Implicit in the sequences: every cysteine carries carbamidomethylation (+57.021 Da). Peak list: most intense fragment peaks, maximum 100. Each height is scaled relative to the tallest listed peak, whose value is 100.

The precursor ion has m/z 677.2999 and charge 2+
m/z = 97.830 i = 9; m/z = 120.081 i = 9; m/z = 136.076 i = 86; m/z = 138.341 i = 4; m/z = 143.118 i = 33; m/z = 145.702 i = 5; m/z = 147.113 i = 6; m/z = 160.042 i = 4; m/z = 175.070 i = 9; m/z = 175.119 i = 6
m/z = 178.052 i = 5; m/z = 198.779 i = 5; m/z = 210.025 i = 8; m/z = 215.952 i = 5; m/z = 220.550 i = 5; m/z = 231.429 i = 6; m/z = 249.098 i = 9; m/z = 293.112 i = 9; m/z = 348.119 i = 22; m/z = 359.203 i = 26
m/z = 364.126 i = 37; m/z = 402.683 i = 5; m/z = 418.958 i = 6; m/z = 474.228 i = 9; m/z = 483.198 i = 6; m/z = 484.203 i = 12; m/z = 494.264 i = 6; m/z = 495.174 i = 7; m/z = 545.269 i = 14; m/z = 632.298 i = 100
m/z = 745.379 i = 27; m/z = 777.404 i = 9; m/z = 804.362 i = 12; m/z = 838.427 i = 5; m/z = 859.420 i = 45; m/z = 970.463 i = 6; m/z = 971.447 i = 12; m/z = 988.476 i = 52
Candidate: DSYENLSADSPR (prob. 0.99)
PTMs: none | Elemental formula: C55H84N16O24 | Calculated mass: 1352.5844 Da | Precursor error: +0.6 ppm | Bonds covered: 8 of 11 | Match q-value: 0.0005 | Precursor neutral mass: 1352.585 Da | Residues whose order the peaks leave open: D1-Y3, S10-P11
Peak assignments:
ion	m/z
imm. Y	136.076
a(2)+	175.070
y(1)+	175.119
YE internal	293.112
b(3)-H2O+	348.119
y(3)+	359.203
y(4)+	474.228
b(4)+	495.174
y(5)+	545.269
y(6)+	632.298
y(7)+	745.379
y(8)+	859.420
y(9)-H2O+	970.463
y(9)-NH3+	971.447
y(9)+	988.476

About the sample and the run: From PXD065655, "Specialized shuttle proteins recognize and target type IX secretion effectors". Organism(s): Flavobacterium johnsoniae. Conditions of this sample: strain: CJ1827 (streptomycin-resistant derivative of ATCC 17061); material: cell lysate; medium: Casitone Yeast Extract (CYE); extract: anti-GFP co-immunoprecipitation after DSSO cross-linking. Digestion enzyme: trypsin. MS used: Q Exactive Plus. Charge deconvolution was applied to those fragments whose charge was readable.